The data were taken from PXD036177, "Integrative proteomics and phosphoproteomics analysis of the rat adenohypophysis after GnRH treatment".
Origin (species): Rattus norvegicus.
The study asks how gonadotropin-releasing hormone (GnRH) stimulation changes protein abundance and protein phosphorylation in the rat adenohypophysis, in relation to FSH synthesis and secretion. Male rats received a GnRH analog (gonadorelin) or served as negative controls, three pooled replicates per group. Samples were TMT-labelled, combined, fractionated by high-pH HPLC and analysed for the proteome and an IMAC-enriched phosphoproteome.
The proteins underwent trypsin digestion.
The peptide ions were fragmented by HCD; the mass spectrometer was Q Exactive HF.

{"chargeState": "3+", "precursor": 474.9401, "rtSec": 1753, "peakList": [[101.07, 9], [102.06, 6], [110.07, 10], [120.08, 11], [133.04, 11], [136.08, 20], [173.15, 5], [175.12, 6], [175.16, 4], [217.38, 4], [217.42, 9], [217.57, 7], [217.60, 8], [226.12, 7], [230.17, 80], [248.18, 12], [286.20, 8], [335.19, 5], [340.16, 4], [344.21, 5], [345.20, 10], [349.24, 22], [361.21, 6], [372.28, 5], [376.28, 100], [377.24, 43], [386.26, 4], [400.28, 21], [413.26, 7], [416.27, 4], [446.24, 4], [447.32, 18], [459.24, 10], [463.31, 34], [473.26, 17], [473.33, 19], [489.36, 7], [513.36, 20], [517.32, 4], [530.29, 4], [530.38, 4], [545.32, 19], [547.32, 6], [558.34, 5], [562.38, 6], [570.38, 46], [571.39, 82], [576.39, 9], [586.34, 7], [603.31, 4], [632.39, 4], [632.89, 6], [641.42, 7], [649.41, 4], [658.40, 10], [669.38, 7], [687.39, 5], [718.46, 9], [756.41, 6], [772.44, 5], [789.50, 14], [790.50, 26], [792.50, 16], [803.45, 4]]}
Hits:
- [+229.1629]-DQITC[+57.0215]ISK[+229.1629] - 0.99
PTMs: a TMT 6/10/11-plex tag on the N-terminus, carbamidomethylation on C5 and a TMT 6/10/11-plex tag on K8
Molecular formula: C55[13C]8H109N13[15N]2O19S
Precursor error: +2.2 ppm
Cleavages seen: 7 of 7
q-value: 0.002
Source protein: Prolow-density lipoprotein receptor-related protein 1 (Lrp1, G3V928)
Location: 37-44
Peak annotations:
101.07	immonium Q
133.04	immonium C(cam)
230.17	intact tag
345.20	b1
376.28	y1
463.31	y2
473.26	b2
558.34	a3
576.39	y3
586.34	b3
669.38	b4-H2O
687.39	b4